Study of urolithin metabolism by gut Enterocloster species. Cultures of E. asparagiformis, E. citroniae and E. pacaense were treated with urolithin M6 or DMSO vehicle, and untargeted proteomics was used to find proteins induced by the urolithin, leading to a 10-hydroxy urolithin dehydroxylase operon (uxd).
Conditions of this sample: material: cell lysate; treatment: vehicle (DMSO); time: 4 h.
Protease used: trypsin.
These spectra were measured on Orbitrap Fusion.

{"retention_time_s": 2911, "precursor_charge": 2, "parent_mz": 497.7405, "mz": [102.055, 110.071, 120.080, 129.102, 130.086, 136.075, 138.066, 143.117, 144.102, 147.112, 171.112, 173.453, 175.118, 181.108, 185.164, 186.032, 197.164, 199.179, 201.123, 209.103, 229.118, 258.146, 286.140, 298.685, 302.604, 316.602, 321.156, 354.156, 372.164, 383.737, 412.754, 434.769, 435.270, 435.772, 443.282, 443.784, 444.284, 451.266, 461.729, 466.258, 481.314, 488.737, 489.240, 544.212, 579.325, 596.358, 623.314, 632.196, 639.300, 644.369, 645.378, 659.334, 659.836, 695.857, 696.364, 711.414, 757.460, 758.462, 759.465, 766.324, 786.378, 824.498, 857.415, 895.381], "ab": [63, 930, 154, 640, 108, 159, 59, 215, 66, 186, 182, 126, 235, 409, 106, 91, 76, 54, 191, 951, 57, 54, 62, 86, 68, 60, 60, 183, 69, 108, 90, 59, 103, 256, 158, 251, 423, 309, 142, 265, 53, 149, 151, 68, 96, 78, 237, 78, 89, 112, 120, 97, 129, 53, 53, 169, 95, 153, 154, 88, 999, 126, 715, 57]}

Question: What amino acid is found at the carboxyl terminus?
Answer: Arginine (R)

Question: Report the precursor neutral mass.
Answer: Mass (neutral) 993.466 Da, computed as (m/z − 1.00728) × 2.

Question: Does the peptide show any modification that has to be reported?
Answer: No modification to report.

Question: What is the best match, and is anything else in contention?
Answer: HAYGDLYR (prob. 99%)

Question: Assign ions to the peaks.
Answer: 110.07 immonium H; 136.08 immonium Y; 175.12 y1; 181.11 a2; 201.12 DL-28 internal; 209.10 b2; 229.12 DL internal; 286.14 GDL internal; 321.16 y2-17; 354.16 b3-18; 372.16 b3; 451.27 y3; 488.74 precursor-18^2+; 489.24 precursor-18^2+ isotope; 544.21 b5; 623.31 y5; 786.38 y6; 857.42 y7

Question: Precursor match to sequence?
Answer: The calculated m/z equals 497.7407; accordingly, the error equals -0.4 ppm.

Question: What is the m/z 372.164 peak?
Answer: Ion b3 is the peak at m/z 372.164: the first 3 residues (HAY), charge 1+.

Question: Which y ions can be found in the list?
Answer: y1, y3, y5, y6 and y7.